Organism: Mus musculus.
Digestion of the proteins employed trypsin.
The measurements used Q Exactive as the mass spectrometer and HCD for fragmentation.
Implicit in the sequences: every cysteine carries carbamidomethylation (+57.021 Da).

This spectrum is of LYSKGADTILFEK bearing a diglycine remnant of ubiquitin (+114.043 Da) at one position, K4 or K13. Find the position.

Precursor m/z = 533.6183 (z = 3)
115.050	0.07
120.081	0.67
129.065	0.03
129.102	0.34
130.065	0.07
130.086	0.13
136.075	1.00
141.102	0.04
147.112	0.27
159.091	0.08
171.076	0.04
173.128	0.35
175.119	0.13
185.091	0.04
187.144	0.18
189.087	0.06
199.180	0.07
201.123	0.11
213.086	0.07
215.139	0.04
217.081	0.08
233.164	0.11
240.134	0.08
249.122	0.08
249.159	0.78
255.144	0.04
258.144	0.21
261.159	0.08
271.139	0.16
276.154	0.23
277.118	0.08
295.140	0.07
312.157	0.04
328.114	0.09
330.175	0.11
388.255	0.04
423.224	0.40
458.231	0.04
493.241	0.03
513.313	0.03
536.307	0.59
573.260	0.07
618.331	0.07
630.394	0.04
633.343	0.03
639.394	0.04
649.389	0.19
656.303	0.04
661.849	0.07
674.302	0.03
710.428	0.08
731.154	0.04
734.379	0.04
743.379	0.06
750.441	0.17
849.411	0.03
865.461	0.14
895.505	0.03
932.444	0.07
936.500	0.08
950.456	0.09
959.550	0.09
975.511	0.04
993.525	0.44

Putting the modification on K4 matches y3 at 423.224, y4 at 536.307 and y9 at 993.525; putting it on K13 does not. The site turns out to be K4: LYSK[GG]GADTILFEK.

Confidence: 0.99
Interpreted peaks: imm F at 120.081, internal-GA at 129.065, y1-H2O at 129.102, y1-NH3 at 130.086, imm Y at 136.075, y1 at 147.112, internal-TI-CO at 187.144, internal-DT-CO at 189.087, internal-TI at 215.139, internal-DT at 217.081, internal-LF-CO at 233.164, internal-FE-CO at 249.122, a2 at 249.159, y2-H2O at 258.144, internal-LF at 261.159, y2 at 276.154, internal-FE at 277.118, internal-SK[GG] at 330.175, y3 at 423.224, internal-SK[GG]GA at 458.231, internal-YSK[GG] at 493.241, y4 at 536.307, y10++ at 618.331, y5 at 649.389, y11++ at 661.849, b6 at 734.379, y12++ at 743.379, y6 at 750.441, b7 at 849.411, y7 at 865.461, b8-H2O at 932.444, y8 at 936.500, b8 at 950.456, y9-H2O at 975.511, y9 at 993.525